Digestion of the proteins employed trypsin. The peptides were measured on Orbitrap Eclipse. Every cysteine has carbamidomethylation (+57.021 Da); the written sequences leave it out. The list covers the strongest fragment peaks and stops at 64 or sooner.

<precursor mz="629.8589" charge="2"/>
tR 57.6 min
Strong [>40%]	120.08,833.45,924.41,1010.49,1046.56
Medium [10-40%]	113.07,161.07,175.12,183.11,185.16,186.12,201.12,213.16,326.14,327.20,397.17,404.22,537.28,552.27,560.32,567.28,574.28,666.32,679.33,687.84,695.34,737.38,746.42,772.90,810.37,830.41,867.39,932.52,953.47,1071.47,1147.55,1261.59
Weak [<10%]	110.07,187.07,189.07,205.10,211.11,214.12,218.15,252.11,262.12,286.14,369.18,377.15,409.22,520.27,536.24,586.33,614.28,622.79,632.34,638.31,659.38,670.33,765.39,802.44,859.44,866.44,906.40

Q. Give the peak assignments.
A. 175.12: y(1); 185.16: a(2); 213.16: b(2); 327.20: b(3); 560.32: y(5); 659.38: y(6); 746.42: y(7); 833.45: y(8); 932.52: y(9); 1046.56: y(10)

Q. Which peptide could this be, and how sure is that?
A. IVNVSSVGVQTR (near certain, 99%)

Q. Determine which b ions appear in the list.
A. b2 and b3.